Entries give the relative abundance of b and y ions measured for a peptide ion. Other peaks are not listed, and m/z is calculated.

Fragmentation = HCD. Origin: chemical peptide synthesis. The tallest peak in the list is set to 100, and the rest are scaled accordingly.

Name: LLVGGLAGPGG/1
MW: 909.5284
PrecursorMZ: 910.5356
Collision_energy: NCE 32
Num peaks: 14
227.1754 27 b2
230.1135 100 y3
287.1350 69 y4
326.2438 7 b3
358.1721 34 y5
383.2653 3 b4
440.2867 43 b5
471.2562 14 y6
528.2776 7 y7
553.3708 23 b6
585.2991 20 y8
624.4079 21 b7
681.4294 17 b8
684.3675 14 y9

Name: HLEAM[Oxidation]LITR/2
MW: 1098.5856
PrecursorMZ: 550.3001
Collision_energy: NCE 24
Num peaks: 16
175.1190 5 y1
251.1503 100 b2
276.1666 4 y2
380.1928 11 b3
389.2507 2 y3
451.2299 3 b4
481.7706 5 y8++
502.3347 3 y4
598.2654 2 b5
649.3702 4 y5
711.3494 3 b6
720.4073 20 y6
824.4335 4 b7
849.4499 100 y7
925.4811 2 b8
962.5339 38 y8

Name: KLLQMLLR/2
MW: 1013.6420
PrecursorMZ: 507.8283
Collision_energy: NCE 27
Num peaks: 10
175.1190 14 y1
242.1863 18 b2
288.2030 5 y2
355.2704 6 b3
401.2871 5 y3
532.3276 19 y4
660.3862 35 y5
773.4702 100 y6
840.5375 5 b7
886.5543 63 y7

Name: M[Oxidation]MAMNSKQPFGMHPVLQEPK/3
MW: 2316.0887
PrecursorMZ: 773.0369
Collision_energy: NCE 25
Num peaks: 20
147.1128 25 y1
244.1656 67 y2
279.0832 25 b2
350.1203 25 b3
373.2082 17 y3
405.7396 17 y7++
474.2691 8 y8++
568.3000 8 y10++
690.3607 33 y12++
754.3193 25 b13++
754.3900 25 y13++
810.4720 100 y7
861.9534 8 y15++
918.9749 25 y16++
972.9512 8 b17++
984.4951 25 y17++
1020.0137 42 y18++
1037.4725 33 b18++
1135.5929 17 y10
1379.7140 17 y12